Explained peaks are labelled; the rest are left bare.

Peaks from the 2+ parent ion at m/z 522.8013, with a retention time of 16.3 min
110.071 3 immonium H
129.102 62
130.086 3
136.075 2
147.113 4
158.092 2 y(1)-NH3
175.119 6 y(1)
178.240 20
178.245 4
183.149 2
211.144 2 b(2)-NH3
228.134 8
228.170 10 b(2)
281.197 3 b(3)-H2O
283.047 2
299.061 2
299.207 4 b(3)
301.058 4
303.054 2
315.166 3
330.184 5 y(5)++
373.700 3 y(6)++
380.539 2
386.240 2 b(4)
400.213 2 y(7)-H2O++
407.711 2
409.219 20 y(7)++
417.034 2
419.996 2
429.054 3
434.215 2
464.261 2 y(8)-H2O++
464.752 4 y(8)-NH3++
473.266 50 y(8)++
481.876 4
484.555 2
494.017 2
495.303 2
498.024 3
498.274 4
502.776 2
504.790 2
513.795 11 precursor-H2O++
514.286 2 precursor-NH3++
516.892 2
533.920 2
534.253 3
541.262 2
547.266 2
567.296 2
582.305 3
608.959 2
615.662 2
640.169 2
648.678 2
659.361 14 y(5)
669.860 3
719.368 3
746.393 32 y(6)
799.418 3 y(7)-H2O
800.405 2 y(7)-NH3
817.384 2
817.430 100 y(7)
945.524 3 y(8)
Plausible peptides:
1. VKASHSFLR (firm)
Chemical formula: C47H77N15O12
Theoretical neutral mass: 1043.5876 Da
Intensity explained: 61%
Cleavages seen: 5 of 8
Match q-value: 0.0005
Residues whose order the peaks leave open: H5-L8

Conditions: The specimen is from Homo sapiens. Sample conditions: material: post mortem brain cortex. The sample was digested using trypsin. Spectra from Orbitrap Fusion Lumos, fragmentation method HCD.